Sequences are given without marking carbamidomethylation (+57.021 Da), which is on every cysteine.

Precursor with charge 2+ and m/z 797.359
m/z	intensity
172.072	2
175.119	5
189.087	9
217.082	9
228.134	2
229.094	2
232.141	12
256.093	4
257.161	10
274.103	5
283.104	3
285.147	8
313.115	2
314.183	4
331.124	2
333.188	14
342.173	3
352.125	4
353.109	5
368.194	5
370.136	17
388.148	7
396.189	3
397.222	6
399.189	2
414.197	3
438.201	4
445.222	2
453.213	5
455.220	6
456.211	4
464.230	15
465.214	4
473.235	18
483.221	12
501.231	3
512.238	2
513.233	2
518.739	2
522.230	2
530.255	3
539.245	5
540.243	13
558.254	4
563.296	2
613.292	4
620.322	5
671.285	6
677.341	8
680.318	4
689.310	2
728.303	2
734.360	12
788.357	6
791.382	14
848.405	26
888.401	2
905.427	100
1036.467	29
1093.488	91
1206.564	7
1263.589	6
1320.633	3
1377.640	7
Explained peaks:
ion	m/z
y1 +R	175.12
y2 +G	232.14
y3 +T	333.19
y4 +M	464.23
y5 +V	563.30
y6 +G	620.32
y7 +G	677.34
y8 +G	734.36
y9 +G	791.38
y9^2+	396.19
y10 +G	848.41
y11 +G	905.43
y11^2+	453.21
y12 +M	1036.47
y12^2+	518.74
y13 +G	1093.49
y14 +L	1206.56
y15 +G	1263.59
y17 +GG	1377.64
b2 +SE	217.08
b3 +G	274.10
b4 +G	331.12
b5 +G	388.15
b6 +L	501.23
b7 +G	558.25
y11-17	888.40
y17-18^2+	680.32
b3-18	256.09
b4-18	313.12
b5-18	370.14
b6-18	483.22
b7-18	540.24
b8-18	671.29
b9-18	728.30
a2	189.09
a6	473.24
a7	530.26
precursor-18^2+	788.36
internal GGG	172.07
internal GGL	228.13
internal GGGG	229.09
Hits:
1) SEGGGLGMGGGGGGVMTGR 0.99
Modified residues: none; Monoisotopic mass: 1592.7035 Da; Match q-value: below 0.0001; From protein: Protein-export membrane protein SecG (Pden_3712, A1B8D5); Precursor neutral mass: 1592.703 Da; Stretches of unproven order: S1-E2

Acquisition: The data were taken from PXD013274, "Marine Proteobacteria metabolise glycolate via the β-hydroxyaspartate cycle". Species: Paracoccus denitrificans PD1222. Experimental condition: strain: PD1222; material: cells; time: mid-exponential phase; extract: SDS lysate, tryptic peptides (SP3). The protease used was trypsin. Instrument = Q Exactive.